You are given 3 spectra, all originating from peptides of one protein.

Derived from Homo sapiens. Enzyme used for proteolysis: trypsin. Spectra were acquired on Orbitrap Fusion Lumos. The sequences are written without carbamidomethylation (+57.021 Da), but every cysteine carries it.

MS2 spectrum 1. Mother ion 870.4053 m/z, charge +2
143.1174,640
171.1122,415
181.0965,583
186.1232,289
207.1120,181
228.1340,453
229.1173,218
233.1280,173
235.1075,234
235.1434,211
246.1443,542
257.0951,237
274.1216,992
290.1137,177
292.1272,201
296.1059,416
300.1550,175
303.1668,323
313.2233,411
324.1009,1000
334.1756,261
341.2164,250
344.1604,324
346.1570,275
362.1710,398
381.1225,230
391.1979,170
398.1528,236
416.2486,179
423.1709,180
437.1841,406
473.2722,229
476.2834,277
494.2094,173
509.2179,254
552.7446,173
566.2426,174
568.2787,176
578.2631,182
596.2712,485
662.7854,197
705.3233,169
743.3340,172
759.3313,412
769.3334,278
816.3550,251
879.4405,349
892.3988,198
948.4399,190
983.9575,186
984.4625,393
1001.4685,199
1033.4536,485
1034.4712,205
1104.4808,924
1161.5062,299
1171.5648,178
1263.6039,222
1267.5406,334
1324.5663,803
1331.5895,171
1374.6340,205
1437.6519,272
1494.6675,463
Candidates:
- YCGKPYTYAYGLGLN (prob. 0.99)
Fragment ions: 228.1340 = y2-H2O, 229.1173 = y2-NH3, 246.1443 = y2, 292.1272 = AYG internal, 296.1059 = a2, 303.1668 = y3, 324.1009 = b2, 334.1756 = YGL internal, 341.2164 = GLGL internal, 344.1604 = PYT-H2O internal, 346.1570 = CGK internal, 362.1710 = PYT internal, 381.1225 = b3, 391.1979 = YGLG internal, 416.2486 = y4, 473.2722 = y5, 509.2179 = b4, 552.7446 = b9++, 596.2712 = PYTYA internal, 662.7854 = b11++, 759.3313 = PYTYAY internal, 769.3334 = b6, 1033.4536 = b8, 1104.4808 = b9, 1267.5406 = b10, 1324.5663 = b11, 1437.6519 = b12, 1494.6675 = b13

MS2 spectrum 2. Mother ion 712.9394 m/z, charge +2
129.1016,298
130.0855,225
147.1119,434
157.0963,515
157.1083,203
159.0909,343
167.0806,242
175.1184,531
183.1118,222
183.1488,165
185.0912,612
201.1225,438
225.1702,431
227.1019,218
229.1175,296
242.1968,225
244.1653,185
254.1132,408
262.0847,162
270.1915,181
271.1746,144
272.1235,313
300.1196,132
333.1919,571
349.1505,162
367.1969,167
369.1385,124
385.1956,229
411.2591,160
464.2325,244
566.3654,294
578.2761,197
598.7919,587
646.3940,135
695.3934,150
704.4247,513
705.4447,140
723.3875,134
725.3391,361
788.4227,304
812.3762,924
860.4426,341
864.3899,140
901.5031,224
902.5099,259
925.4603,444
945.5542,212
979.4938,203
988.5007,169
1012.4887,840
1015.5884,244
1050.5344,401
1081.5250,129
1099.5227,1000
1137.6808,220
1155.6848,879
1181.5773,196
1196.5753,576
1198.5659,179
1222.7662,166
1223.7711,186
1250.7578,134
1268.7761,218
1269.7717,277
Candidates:
- RIPLWLTGSLLR (prob. 0.99)
Fragment ions: 157.1083 = y1-H2O, 159.0909 = W immonium, 175.1184 = y1, 242.1968 = a2, 270.1915 = b2, 271.1746 = y2-NH3, 646.3940 = y6, 704.4247 = precursor-NH3++, 945.5542 = y8, 1137.6808 = b10, 1155.6848 = y10, 1222.7662 = a11, 1223.7711 = a11 iso1, 1250.7578 = b11, 1268.7761 = y11, 1269.7717 = y11 iso1

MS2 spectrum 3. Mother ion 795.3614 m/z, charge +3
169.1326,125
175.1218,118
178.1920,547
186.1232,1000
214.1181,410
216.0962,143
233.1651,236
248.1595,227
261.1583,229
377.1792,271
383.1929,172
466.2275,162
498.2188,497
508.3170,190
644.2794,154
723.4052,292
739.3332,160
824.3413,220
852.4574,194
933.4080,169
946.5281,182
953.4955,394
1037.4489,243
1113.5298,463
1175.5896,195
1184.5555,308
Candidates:
- NVYPVGEDYYACTETNFITK (prob. 0.99)
Fragment ions: 186.1232 = a2, 214.1181 = b2, 216.0962 = TN internal, 233.1651 = FI-CO internal, 248.1595 = y2, 261.1583 = FI internal, 377.1792 = b3, 383.1929 = PVGE internal, 498.2188 = PVGED internal, 508.3170 = y4, 723.4052 = y6, 852.4574 = y7, 953.4955 = y8, 1037.4489 = b9, 1113.5298 = y9, 1184.5555 = y10

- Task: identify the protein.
  Retinoid isomerohydrolase (RPE65, Q16518).

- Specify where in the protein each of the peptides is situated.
  RIPLWLTGSLLR (33-44), NVYPVGEDYYACTETNFITK (135-154), YCGKPYTYAYGLGLN (426-440).

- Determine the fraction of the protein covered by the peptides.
  The peptides cover 47 of the 533 residues, i.e. 9%.